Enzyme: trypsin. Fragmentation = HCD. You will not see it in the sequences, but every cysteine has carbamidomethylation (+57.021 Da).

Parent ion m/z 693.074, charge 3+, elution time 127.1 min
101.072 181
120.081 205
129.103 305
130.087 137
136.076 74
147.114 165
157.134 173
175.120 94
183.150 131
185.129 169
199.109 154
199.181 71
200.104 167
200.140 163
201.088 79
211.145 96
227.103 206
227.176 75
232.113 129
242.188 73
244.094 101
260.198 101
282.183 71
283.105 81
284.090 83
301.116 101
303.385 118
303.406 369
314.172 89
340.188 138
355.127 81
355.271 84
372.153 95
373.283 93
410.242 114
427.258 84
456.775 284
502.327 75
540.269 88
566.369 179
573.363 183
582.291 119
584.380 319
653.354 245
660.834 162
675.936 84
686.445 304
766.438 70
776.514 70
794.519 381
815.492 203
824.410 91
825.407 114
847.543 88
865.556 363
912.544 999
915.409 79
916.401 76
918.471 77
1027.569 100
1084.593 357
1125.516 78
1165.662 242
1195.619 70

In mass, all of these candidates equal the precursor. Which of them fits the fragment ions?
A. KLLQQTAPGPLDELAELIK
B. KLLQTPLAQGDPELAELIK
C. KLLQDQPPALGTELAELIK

KLLQTPLAQGDPELAELIK, candidate B. Counting the matched b and y ions gives 9 for A, 17 for B and 9 for C.

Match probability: 0.99
Fragment matches:
  912.544 y8
  794.519 b7
  865.556 b8
  1084.593 y10
  584.380 b5
  129.103 y1-H2O
  686.445 y6
  456.775 y8++
  653.354 internal-PELAEL
  1165.662 b11
  227.103 internal-PE
  815.492 y7
  573.363 y5
  101.072 immonium Q
  566.369 b5-H2O
  157.134 internal-LA-CO
  185.129 internal-LA
  200.104 internal-AQ
  147.114 y1
  199.109 internal-TP
  340.188 internal-PEL
  130.087 y1-NH3
  183.150 internal-PL-CO
  582.291 internal-PLAQGD
  410.242 internal-PLAQ
  301.116 internal-QGD
  260.198 y2
  1027.569 y9
  211.145 internal-PL
  372.153 internal-AQGD
  373.283 y3
  314.172 internal-ELA
  540.269 internal-PELAE
  847.543 b8-H2O
  355.271 b3
  427.258 internal-LAEL
  201.088 internal-AE
  227.176 internal-LL
  502.327 y4
  242.188 b2
  282.183 internal-PLA
  199.181 internal-LL-CO
  776.514 b7-H2O
  1195.619 y11-NH3